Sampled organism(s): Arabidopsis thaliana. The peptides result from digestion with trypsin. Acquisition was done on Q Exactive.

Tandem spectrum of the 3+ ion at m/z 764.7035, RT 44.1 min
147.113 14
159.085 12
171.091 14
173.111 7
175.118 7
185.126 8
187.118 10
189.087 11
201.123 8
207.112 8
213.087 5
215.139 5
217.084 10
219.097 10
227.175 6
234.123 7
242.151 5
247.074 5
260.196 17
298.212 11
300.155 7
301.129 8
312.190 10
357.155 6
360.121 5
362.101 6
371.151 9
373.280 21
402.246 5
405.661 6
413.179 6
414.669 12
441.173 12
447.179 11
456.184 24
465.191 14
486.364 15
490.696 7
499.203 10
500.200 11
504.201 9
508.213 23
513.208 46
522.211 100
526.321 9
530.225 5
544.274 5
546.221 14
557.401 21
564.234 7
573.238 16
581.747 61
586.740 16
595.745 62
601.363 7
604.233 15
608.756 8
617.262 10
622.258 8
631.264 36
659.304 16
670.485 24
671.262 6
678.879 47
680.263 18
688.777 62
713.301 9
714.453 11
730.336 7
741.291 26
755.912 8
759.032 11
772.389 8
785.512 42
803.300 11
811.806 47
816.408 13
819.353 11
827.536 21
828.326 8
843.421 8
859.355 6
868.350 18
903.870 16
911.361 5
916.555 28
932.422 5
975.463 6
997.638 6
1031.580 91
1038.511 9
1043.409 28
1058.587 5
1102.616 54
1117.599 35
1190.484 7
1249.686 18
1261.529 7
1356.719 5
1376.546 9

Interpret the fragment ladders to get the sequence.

Precursor record: m/z 764.7035 | charge 3+ | neutral mass 2291.089 Da.

y series, C-terminal end first, starting from the mass of water plus a proton (19.018):
y1 147.113: +128.095 = K
y2 260.196: +113.083 = L/I
y3 373.280: +113.084 = L/I
y4 486.364: +113.084 = L/I
y5 557.401: +71.037 = A
y6 670.485: +113.084 = L/I
y7 785.512: +115.027 = D
y8 916.555: +131.043 = M
y9 1031.580: +115.025 = D
y10 1102.616: +71.036 = A
y11 1249.686: +147.070 = F
Step from the final y ion to the whole peptide (MH+): 1042.41 = a gap, not read here

b ions, from the N-terminus, starting at a proton (1.007):
b2 217.084: +216.077 = possibly C + L/I, or D + T, or E + S (order not shown)
b4 441.173: +224.089 = possibly H + S (order not shown)
b5 604.233: +163.060 = Y
b6 741.291: +137.058 = H
b7 828.326: +87.035 = S
b9 1043.409: +215.083 = possibly N + T, or Q + S (order not shown)
b10 1190.484: +147.075 = F
b11 1261.529: +71.045 = A
b12 1376.546: +115.017 = D

Sequence with mass gaps: (216.077 Da)(224.089 Da)YHS(215.083 Da)FADMDLALLLK. L is written for L/I.

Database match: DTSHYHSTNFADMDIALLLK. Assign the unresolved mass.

216.077: DT, 216.075 by calculation
224.089: SH, 224.091 by calculation
215.083: TN, 215.091 by calculation
Calculated mass 2291.089 Da; observed 2291.089 Da.

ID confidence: 99%
Matched peaks:
522.211	b9²⁺
1031.580	y9
688.777	b12²⁺
595.745	b10²⁺
1102.616	y10
811.806	b14²⁺
513.208	b9-H2O²⁺
785.512	y7
631.264	b11²⁺
916.555	y8
1043.409	b9
741.291	b6
456.184	b8-H2O²⁺
670.485	y6
557.401	y5
373.280	y3
1249.686	y11
680.263	b12-NH3²⁺
868.350	b15²⁺
260.196	y2
903.870	b16²⁺
586.740	b10-H2O²⁺
486.364	y4
604.233	b5
147.113	y1
465.191	b8²⁺
441.173	b4
414.669	b7²⁺
189.087	a2
803.300	b14-NH3²⁺
298.212	int. IAL
759.032	prec-NH3³⁺
217.084	b2
371.151	b6²⁺
713.301	a6
1038.511	y18²⁺
1376.546	b12
185.126	int. IA
828.326	b7
301.129	int. HY
622.258	b11-H2O²⁺
1190.484	b10
300.155	int. DIA
1261.529	b11
859.355	b15-H2O²⁺
227.175	int. LL
362.101	int. DMD
405.661	b7-H2O²⁺
413.179	a4
911.361	b8-H2O
247.074	int. DM